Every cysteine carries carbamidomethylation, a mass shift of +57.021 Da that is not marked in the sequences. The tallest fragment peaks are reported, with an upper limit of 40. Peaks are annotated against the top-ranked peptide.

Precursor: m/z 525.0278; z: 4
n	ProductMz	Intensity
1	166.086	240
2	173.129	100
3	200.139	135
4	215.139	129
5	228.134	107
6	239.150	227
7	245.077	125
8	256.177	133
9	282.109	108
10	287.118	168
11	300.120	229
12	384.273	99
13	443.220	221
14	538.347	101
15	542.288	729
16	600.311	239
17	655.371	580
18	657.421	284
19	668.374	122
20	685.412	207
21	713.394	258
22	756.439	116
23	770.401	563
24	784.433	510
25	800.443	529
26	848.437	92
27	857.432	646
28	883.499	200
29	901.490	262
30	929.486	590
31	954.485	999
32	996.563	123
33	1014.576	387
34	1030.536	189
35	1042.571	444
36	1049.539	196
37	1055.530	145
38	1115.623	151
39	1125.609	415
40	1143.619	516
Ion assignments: 215.14 -> internal-LT, 239.15 -> b2-NH3+, 245.08 -> internal-DE, 256.18 -> b2+, 282.11 -> internal-PSD-H2O, 287.12 -> y2+, 300.12 -> internal-PSD, 384.27 -> b3+, 443.22 -> y3+, 538.35 -> b5+, 542.29 -> y4+, 655.37 -> y5+, 657.42 -> a6+, 668.37 -> internal-PSDIVR, 685.41 -> b6+, 770.40 -> y6+, 800.44 -> b7+, 857.43 -> y7+, 901.49 -> a8+, 929.49 -> b8+, 954.49 -> y8+, 1014.58 -> a9+, 1042.57 -> b9+, 1055.53 -> y9+, 1115.62 -> a10+, 1125.61 -> b10-H2O+, 1143.62 -> b10+
Peptide candidates:
1. VRKPGFDELTPSDIVRHM (99%)
Modified residues: none; Formula: C92H149N27O27S; Calculated monoisotopic mass: 2096.0837 Da; Matched intensity: 78%; Cleavages seen: 14 of 17; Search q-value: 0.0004; Source protein: DM2 domain-containing protein (CELE_T24G10.2, Q22749); Location: 25-42; Taxon: Caenorhabditis elegans; Precursor neutral mass: 2096.082 Da; Peptide ends: one end was not made by the enzyme; Residues whose order the peaks leave open: V1-R2, P4-G5, H17-M18

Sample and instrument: Sample: Caenorhabditis elegans. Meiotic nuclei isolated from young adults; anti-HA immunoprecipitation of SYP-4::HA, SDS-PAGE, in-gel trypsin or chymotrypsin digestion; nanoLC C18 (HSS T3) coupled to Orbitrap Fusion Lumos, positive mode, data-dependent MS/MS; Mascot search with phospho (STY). Sample details: strain: syp-4::ha(ie29); gfp::cosa-1(meIs8); genotype: HA-tagged SYP-4, GFP-tagged COSA-1; material: meiotic nuclei from germline; time: young adult (48 hours after L1); medium: peptone-enriched nematode growth medium with E. coli OP50; treatment: bait: anti-HA antibody (SYP-4::HA); extract: anti-HA immunoprecipitation, in-gel digestion. Protease used: chymotrypsin.